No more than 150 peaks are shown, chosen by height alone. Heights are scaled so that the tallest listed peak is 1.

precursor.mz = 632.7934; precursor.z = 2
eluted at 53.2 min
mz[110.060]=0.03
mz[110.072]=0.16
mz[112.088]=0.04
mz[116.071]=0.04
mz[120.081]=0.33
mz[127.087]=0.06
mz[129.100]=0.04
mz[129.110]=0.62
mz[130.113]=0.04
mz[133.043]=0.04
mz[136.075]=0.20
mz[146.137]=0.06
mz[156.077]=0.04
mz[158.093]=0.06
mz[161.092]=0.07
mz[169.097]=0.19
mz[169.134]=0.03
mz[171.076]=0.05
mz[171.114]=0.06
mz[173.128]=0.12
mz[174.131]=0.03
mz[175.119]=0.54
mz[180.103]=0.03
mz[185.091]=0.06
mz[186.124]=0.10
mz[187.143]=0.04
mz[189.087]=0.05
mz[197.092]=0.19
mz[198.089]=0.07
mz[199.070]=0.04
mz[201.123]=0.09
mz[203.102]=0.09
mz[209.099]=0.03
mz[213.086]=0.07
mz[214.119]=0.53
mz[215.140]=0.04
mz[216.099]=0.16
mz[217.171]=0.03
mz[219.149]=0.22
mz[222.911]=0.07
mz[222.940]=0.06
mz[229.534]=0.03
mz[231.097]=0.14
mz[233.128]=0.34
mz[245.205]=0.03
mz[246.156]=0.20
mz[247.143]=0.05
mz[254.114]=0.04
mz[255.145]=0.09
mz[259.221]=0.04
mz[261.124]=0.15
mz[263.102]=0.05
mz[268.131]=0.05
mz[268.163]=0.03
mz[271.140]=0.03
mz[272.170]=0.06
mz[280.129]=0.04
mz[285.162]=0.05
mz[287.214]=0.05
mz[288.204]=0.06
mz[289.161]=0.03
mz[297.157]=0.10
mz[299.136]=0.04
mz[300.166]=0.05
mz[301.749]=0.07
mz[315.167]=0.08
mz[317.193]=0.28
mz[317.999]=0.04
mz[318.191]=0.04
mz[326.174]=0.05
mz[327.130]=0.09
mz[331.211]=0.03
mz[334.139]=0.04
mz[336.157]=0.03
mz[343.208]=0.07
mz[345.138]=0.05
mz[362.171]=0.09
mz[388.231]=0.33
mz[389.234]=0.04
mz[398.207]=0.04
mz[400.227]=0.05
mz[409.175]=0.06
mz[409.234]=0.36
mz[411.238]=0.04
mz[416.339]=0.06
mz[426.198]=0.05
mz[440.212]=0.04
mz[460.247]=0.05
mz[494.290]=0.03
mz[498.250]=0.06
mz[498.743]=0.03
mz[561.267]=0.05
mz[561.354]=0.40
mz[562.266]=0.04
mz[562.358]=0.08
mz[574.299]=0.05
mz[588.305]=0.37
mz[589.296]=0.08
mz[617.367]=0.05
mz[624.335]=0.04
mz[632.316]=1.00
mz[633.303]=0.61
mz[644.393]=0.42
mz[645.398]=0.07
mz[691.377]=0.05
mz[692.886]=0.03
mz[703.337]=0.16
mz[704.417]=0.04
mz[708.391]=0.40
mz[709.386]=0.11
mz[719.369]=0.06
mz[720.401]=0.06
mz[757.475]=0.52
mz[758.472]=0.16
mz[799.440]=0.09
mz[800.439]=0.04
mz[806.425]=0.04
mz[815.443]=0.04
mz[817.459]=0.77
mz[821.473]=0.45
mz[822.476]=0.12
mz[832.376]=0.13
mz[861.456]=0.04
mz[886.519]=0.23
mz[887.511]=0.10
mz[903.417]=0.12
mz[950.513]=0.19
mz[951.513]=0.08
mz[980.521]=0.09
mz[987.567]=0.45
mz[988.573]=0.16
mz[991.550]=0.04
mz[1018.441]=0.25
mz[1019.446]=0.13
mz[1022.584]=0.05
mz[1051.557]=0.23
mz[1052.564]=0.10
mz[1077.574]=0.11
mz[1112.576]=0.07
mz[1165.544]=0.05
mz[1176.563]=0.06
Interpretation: VFDAEDGATSPR [confident, 99%]
PTMs: none
Elemental formula: C53H81N15O21
Intensity explained: 15%
Backbone bonds with an ion: 8 of 11
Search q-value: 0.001
Protein: Copine-6 (CPNE6, O95741)
Cleavage: one end was not made by the enzyme
Residues the ladder does not order: V1-F2, G7-A8, T9-S10
Fragment annotation:
y1: 175.119
y2: 272.170
y4: 460.247
y6: 588.305
y7: 703.337
y8: 832.376
y9: 903.417
y10: 1018.441
b2: 247.143
b3: 362.171
y1-NH3: 158.093
y2-NH3: 255.145
a2: 219.149
immonium R-NH3: 112.088
immonium F: 120.081
y10 M+1: 1019.446

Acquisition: The sample analysed here came from Homo sapiens. For digestion, trypsin was used. The measurements used Q Exactive HF as the mass spectrometer and HCD for fragmentation.